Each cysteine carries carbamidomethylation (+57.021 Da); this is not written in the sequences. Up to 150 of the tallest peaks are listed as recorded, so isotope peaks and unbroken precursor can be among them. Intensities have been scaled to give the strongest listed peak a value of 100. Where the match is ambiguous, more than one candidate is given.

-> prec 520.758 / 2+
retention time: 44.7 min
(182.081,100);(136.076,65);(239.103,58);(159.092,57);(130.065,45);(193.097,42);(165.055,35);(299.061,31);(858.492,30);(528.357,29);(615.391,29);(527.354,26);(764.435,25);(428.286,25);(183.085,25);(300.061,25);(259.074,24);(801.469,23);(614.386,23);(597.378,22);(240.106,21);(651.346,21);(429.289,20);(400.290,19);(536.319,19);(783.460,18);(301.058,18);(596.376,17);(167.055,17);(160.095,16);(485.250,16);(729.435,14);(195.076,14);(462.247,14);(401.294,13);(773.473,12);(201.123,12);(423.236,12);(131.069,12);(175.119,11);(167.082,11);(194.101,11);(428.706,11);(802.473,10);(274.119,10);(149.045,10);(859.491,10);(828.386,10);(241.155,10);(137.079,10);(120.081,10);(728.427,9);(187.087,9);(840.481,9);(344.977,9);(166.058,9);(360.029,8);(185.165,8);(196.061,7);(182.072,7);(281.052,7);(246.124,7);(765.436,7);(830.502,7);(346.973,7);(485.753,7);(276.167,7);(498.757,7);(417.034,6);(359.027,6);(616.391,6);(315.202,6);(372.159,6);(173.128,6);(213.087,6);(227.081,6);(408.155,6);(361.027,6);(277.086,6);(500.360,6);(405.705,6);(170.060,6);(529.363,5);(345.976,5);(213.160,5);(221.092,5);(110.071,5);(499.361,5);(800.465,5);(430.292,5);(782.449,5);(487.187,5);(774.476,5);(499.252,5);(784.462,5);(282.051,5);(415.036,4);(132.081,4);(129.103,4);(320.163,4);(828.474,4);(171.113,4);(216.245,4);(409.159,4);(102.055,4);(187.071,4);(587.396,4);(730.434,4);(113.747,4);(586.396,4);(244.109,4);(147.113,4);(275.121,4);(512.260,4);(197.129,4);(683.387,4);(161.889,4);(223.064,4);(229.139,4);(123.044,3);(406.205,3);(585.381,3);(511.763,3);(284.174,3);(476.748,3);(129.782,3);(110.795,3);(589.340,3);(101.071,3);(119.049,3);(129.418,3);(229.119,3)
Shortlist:
1. EM[Oxidation]LDLFTR, probability 90%
Molecular formula: C45H73N11O15S | Bond coverage: 6 of 7 | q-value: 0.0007 | Protein match: Thioesterase TesA (tesA, P9WQD5) | Location: 150-157 | Measured neutral mass: 1039.501 Da | Stretches of unproven order: E1-M2
Ion assignments: 764.435 (y6+), 259.074 (b2-H2O+), 651.346 (y5+), 536.319 (y4+), 423.236 (y3+), 175.119 (y1+), 120.081 (imm. F), 765.436 (y6+ 13C), 276.167 (y2+), 372.159 (b3-H2O+), 213.087 (b2-CH4SO+), 277.086 (b2+), 487.187 (b4-H2O+), 102.055 (a1+)

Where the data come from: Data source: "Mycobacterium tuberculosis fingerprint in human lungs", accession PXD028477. The study covers Homo sapiens and Mycobacterium tuberculosis H37Rv. Conditions of this sample: material: exhaled breath condensate; extract: total protein, trypsin digest. The protein sample was treated with trypsin for digestion. The data come from Q Exactive HF-X.